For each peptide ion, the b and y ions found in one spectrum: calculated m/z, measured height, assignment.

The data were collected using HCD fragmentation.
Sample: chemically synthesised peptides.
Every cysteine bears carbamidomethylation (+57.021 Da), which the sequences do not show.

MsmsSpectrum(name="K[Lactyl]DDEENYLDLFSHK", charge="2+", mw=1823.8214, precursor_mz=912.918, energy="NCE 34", mz=[147.113,284.172,316.150,371.204,431.177,518.272,560.220,631.356,689.262,746.383,755.346,803.305,859.467,966.369,1022.531,1136.573,1265.616,1394.659,1509.686,1624.713], intensity=[229,635,842,757,1000,646,324,603,206,721,48,146,641,117,399,503,475,170,292,189], annotation=["y1","y2","b2","y3","b3","y4","b4","y5","b5","y6","y12^2","b6","y7","b7","y8","y9","y10","y11","y12","y13"])

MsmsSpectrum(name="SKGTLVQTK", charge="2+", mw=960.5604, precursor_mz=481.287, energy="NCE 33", mz=[147.113,216.134,248.160,273.156,374.203,376.219,437.771,475.287,487.287,586.356,588.372,689.419,714.414,746.441], intensity=[140,260,200,30,20,210,110,180,40,50,110,110,30,1000], annotation=["y1","b2","y2","b3","b4","y3","y8^2","y4","b5","b6","y5","y6","b7","y7"])

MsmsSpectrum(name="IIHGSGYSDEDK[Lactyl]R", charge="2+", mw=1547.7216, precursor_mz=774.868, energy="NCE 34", mz=[175.119,364.234,375.235,619.305,661.784,821.364,1041.448,1128.480,1185.502,1322.561], intensity=[90,295,490,112,821,111,204,257,1000,228], annotation=["y1","b3","y2","y4","y11^2","y6","y8","y9","y10","y11"])

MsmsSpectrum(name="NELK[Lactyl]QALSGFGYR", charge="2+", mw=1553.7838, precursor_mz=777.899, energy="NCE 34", mz=[175.119,244.093,338.182,357.177,395.204,542.272,557.293,599.294,599.814,686.326,756.389,799.410,870.447,998.505,1198.621,1311.706], intensity=[220,612,50,413,123,40,94,273,50,530,61,493,786,1000,625,239], annotation=["y1","b2","y2","b3","y3","y4","b4","y5","y10^2","y6","b6","y7","y8","y9","y10","y11"])

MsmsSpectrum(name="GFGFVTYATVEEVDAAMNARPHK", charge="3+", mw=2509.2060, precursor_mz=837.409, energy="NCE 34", mz=[147.113,205.097,262.119,381.224,409.187,537.326,608.363,722.406,734.354,783.888,834.412,853.446,869.931,924.483,951.462,995.520,1001.986,1043.520,1051.520,1110.547,1153.565,1209.616,1338.658,1467.701,1566.769,1667.817], intensity=[78,788,816,348,231,102,101,191,165,152,334,378,487,456,364,722,481,86,228,1000,102,526,427,730,214,163], annotation=["y1","b2","b3","y3","b4","y4","y5","y6","y13^2","y14^2","y15^2","y7","y16^2","y8","y17^2","y9","y18^2","b10","y19^2","y10","y21^2","y11","y12","y13","y14","y15"])

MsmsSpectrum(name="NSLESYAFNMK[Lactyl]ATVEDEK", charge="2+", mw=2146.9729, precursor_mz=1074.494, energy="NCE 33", mz=[147.113,202.082,276.155,315.166,391.182,444.209,520.225,531.241,619.293,694.304,720.341,765.341,765.351,791.378,991.494,1026.453,1122.535,1157.493,1236.578,1383.646,1454.683,1704.779,1833.821], intensity=[183,742,408,874,312,205,638,73,515,62,881,107,107,1000,608,31,337,41,478,513,464,172,61], annotation=["y1","b2","y2","b3","y3","b4","y4","b5","y5","b6","y6","b7","b13^2","y7","y8","b9","y9","b10","y10","y11","y12","y14","y15"])

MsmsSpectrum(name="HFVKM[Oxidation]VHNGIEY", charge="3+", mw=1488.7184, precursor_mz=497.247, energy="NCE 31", mz=[182.081,285.135,311.124,384.203,448.234,505.255,512.298,533.766,590.308,654.830,758.402,895.461], intensity=[1000,390,20,80,60,80,10,490,330,200,20,50], annotation=["y1","b2","y2","b3","b7^2","b8^2","b4","b9^2","b10^2","b11^2","b6","b7"])

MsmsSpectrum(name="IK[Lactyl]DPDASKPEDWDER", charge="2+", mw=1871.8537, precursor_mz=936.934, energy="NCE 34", mz=[175.119,304.162,314.207,419.188,429.234,473.699,537.746,605.268,616.781,641.314,674.294,712.351,720.295,722.821,780.334,799.383,849.337,880.392,927.478,946.390,1074.485,1161.517,1232.554,1268.600,1347.581,1444.634,1559.661,1569.707], intensity=[153,585,174,32,337,11,18,317,43,18,34,38,87,458,89,38,26,66,16,1000,142,215,251,21,76,499,169,33], annotation=["y1","y2","b2","y3","b3","y7^2","y8^2","y4","y10^2","b5","y11^2","b6","y5","y12^2","y13^2","b7","y6","y14^2","b8","y7","y8","y9","y10","b11","y11","y12","y13","b13"])

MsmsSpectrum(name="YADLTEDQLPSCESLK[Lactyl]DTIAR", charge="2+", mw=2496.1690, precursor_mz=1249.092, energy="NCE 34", mz=[175.119,235.108,246.156,350.135,359.240,460.288,463.219,575.315,775.431,808.336,936.395,975.547,1104.589], intensity=[494,102,219,1000,149,703,161,164,251,139,174,314,207], annotation=["y1","b2","y2","b3","y3","y4","b4","y5","y6","b7","b8","y8","y9"])

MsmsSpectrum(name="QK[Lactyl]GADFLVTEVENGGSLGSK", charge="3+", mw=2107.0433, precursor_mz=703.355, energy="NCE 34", mz=[147.113,234.145,291.166,329.182,386.203,404.250,416.714,457.241,466.248,474.243,491.282,516.772,548.304,572.267,605.325,695.348,695.365,719.336,832.420,848.411,931.488,947.479,1032.536,1076.522,1161.579,1177.570,1276.638], intensity=[215,133,403,172,49,237,144,78,95,29,153,84,171,160,498,70,70,661,1000,943,163,676,47,265,76,474,60], annotation=["y1","y2","y3","b2","b3","y4","b7^2","b4","b8^2","y10^2","y5","b9^2","y6","b5","y7","b12^2","y14^2","b6","b7","y9","b8","y10","b9","y11","b10","y12","y13"])

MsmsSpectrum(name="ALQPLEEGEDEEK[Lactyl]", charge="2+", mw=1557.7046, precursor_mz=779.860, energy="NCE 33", mz=[185.128,313.187,410.240,623.770,1036.395,1149.479,1246.532], intensity=[277,131,33,139,189,92,1000], annotation=["b2","b3","b4","y10^2","y8","y9","y10"])

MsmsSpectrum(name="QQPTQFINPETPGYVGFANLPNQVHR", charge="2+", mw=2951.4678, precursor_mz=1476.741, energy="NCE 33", mz=[175.119,750.401,977.528,1252.655,1668.860,1769.908,1996.004], intensity=[1000,884,450,650,793,736,694], annotation=["y1","y6","y8","y11","y15","y16","y18"])